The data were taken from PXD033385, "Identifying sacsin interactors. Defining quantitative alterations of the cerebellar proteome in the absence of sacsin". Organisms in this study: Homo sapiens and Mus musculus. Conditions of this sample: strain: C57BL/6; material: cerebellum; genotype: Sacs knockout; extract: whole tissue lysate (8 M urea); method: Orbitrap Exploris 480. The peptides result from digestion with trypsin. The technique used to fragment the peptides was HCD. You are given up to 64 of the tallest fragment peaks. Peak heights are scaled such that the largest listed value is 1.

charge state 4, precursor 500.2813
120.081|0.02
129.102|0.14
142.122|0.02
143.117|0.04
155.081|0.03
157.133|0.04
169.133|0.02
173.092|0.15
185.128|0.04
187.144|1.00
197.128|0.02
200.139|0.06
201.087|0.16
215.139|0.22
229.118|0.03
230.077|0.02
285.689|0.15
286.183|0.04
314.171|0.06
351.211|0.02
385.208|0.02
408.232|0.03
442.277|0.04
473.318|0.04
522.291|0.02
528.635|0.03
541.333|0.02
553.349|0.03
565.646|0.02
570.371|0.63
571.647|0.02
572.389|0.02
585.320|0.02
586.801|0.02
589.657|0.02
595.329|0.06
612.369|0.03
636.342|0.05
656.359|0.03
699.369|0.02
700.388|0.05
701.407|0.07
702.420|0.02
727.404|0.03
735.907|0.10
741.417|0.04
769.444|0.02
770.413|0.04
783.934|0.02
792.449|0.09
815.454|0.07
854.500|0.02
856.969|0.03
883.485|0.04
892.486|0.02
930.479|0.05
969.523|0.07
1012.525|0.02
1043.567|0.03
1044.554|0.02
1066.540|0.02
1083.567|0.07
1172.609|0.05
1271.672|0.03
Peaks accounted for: 129.102 -> y1-H2O, 157.133 -> internal-LA-CO, 173.092 -> internal-AE-CO, 185.128 -> internal-LA, 187.144 -> a2, 197.128 -> b2-H2O, 200.139 -> internal-AK, 201.087 -> internal-AE, 215.139 -> b2, 229.118 -> internal-VE, 230.077 -> internal-DN, 285.689 -> y5++, 314.171 -> internal-LAE, 351.211 -> y6++, 385.208 -> internal-AEIA, 408.232 -> y7++, 473.318 -> y4, 522.291 -> y9++, 528.635 -> y14+++, 553.349 -> y5-NH3, 570.371 -> y5, 571.647 -> y15+++, 595.329 -> y16+++, 636.342 -> y11++, 700.388 -> y12++, 701.407 -> y6, 735.907 -> y13++, 783.934 -> y14-NH3++, 792.449 -> y14++, 815.454 -> y7, 856.969 -> y15++, 883.485 -> y16-H2O++, 892.486 -> y16++, 930.479 -> y8, 1043.567 -> y9, 1172.609 -> y10, 1271.672 -> y11
Proposed sequence: TLAEIAKVELDNMPLRGK
Estimated probability: 0.99
Alternative assignments: nothing close
Modified residues: none; Elemental formula: C87H152N24O27S; Precursor error: -0.9 ppm; Intensity explained: 82%; Cleavages seen: 13 of 17; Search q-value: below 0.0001; Residues the ladder does not order: T1-L2, L15-K18